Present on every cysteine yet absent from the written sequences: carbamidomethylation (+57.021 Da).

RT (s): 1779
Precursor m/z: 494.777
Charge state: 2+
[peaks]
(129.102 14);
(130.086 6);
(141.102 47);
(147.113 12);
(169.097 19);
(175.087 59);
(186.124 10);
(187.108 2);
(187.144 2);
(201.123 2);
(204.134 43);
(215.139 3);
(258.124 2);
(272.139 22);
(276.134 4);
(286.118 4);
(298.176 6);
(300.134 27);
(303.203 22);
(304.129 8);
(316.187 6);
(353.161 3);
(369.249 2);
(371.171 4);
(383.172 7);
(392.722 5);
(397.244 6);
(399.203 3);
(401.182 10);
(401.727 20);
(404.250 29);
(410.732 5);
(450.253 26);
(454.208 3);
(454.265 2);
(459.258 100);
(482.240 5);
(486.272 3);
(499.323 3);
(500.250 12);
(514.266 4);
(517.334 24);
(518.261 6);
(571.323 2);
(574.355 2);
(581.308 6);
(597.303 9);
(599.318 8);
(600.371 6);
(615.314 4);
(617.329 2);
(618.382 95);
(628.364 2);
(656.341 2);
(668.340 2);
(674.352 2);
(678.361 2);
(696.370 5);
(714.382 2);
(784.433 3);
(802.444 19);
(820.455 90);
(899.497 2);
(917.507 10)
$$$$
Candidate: APW[+15.9949]TLTVGK, 90%
Chemical formula: C46H73N11O13
Monoisotopic mass: 987.5389 Da
Matched intensity: 84%
Protein match: Hypothetical lipoprotein (Fjoh_0405, A5FMX3)
Position in protein: 143-151
Taxon: Flavobacterium johnsoniae
Identified fragments: y1-H2O (129.102), y1-NH3 (130.086), a2 (141.102), y1 (147.113), b2 (169.097), y2-H2O (186.124), y2-NH3 (187.108), internal TL-CO (187.144), internal TV (201.123), y2 (204.134), internal TL (215.139), internal PW[+15.9949]-CO (272.139), internal W[+15.9949]T-CO (276.134), internal W[+15.9949]T-H2O (286.118), internal TLT-H2O (298.176), internal PW[+15.9949] (300.134), y3 (303.203), internal W[+15.9949]T (304.129), internal TLT (316.187), b3-H2O (353.161), b3 (371.171), internal PW[+15.9949]T-H2O (383.172), internal PW[+15.9949]T (401.182), y7-H2O²⁺ (401.727), y4 (404.250), y7²⁺ (410.732), y8-H2O²⁺ (450.253), b4-H2O (454.208), y8²⁺ (459.258), y5-H2O (499.323), internal PW[+15.9949]TL (514.266), y5 (517.334), internal W[+15.9949]TLT (518.261), y6-H2O (600.371), internal PW[+15.9949]TLT (615.314), y6 (618.382), b6-H2O (668.340), internal PW[+15.9949]TLTV (714.382), y7-H2O (802.444), y7 (820.455), y8-H2O (899.497), y8 (917.507)

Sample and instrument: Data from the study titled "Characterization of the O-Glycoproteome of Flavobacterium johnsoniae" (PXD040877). Species of origin: Flavobacterium johnsoniae UW101. Sample details: strain: UW101; extract: SDS-PAGE gel bands, trypsin digest. Enzyme: trypsin. Note that the instrument was Orbitrap Fusion Lumos.